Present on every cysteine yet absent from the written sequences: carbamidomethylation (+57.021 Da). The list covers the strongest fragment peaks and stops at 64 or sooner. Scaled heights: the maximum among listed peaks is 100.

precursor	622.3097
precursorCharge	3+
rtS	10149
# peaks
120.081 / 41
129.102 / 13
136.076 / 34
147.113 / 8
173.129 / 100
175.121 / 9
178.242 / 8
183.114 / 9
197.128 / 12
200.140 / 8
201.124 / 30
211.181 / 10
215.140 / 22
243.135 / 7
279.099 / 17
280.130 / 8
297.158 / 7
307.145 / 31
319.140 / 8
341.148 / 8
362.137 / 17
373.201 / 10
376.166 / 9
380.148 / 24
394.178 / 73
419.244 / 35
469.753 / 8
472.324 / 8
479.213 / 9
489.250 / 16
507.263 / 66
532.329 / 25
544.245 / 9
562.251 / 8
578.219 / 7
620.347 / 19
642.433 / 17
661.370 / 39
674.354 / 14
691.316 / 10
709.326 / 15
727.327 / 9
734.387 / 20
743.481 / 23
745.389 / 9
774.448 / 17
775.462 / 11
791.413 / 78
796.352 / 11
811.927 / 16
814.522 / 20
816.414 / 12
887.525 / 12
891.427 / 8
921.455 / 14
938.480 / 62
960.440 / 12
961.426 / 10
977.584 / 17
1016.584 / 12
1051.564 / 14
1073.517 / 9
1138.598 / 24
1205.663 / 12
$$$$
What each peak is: 147.11 y1; 307.15 y2; 394.18 y3; 507.26 y4; 620.35 y5; 734.39 y6; 791.41 y7; 938.48 y8; 1051.56 y9; 1138.60 y10; 201.12 b2; 479.21 b4; 727.33 b6; 129.10 y1-H2O; 376.17 y3-H2O; 489.25 y4-H2O; 921.46 y8-NH3; 183.11 b2-H2O; 562.25 b5-H2O; 709.33 b6-H2O; 796.35 b7-H2O; 173.13 a2; 279.10 YD internal; 319.14 FGN internal; 362.14 YDT-H2O internal; 380.15 YDT internal; 120.08 immonium F; 136.08 immonium Y
Rank 1: SIYDTFSLFGNILSCK
Reliability: very high
Lower-ranked matches: n/a
Calculated monoisotopic mass: 1863.9077 Da; Intensity explained: 62%; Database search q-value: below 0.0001

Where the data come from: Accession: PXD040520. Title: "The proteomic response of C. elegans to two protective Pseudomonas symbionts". The sample was obtained from Caenorhabditis elegans. Recorded for this sample: material: whole body; genotype: wild type; treatment: Pseudomonas lurida MYb11; time: 12 h post L4 (young adult); medium: peptone-free medium plates. Proteins were digested with trypsin. For these measurements the instrument was Orbitrap Fusion Lumos and fragmentation was done by HCD.